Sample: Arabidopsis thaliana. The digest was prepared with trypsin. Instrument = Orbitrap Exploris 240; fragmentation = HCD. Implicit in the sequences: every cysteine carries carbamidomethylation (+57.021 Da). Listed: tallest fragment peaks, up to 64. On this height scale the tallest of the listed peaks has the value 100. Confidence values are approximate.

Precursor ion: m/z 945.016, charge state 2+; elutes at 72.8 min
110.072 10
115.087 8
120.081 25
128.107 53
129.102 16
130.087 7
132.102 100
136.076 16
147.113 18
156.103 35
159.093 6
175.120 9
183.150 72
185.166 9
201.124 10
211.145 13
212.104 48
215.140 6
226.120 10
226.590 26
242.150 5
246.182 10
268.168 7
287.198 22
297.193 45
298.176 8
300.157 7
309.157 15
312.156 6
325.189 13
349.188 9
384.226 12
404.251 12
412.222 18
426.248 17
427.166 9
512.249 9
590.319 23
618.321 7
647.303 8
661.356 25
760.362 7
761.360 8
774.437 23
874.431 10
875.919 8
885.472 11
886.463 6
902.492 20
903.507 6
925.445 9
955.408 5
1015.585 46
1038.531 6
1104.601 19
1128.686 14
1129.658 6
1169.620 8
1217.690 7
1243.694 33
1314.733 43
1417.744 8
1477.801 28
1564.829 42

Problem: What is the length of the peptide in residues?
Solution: 19 residues long.

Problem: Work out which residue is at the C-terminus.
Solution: Lysine, written K.

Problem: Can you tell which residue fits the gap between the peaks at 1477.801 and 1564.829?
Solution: Gap: 87.028 | Match: serine (S) | Residue mass: 87.032

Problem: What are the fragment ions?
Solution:
147.113	y1 +K
246.182	y2 +V
404.251	y4 +SA
590.319	y6 +GQ[+0.9840]
661.356	y7 +A
774.437	y8 +L
902.492	y9 +Q
1015.585	y10 +I
1243.694	y12 +DI
1314.733	y13 +A
1477.801	y14 +Y
1564.829	y15 +S
212.104	b3 +GGP
325.189	b4 +I
412.222	b5 +S
761.360	b8 +YAD
874.431	b9 +I
129.102	y1-H2O
130.087	y1-NH3
885.472	y9-NH3
297.193	a4
384.226	a5
242.150	internal-LAG
268.168	internal-GPI
298.176	internal-PIS
300.157	internal-ADI
647.303	internal-PISYAD
136.076	imm. Y

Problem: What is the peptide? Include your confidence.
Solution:
#1 GGPISYADIIQLAGQ[+0.9840]SAVK	almost certain

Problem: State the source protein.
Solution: Thylakoid lumenal 29 kDa protein, chloroplastic (TL29, P82281), residues 174 to 192 (not unique: other genes encoding it, 2).

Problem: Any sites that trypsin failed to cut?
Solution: None.

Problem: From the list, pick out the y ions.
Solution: y1, y2, y4, y6, y7, y8, y9, y10, y12, y13, y14 and y15.

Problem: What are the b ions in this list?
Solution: b3, b4, b5, b8 and b9.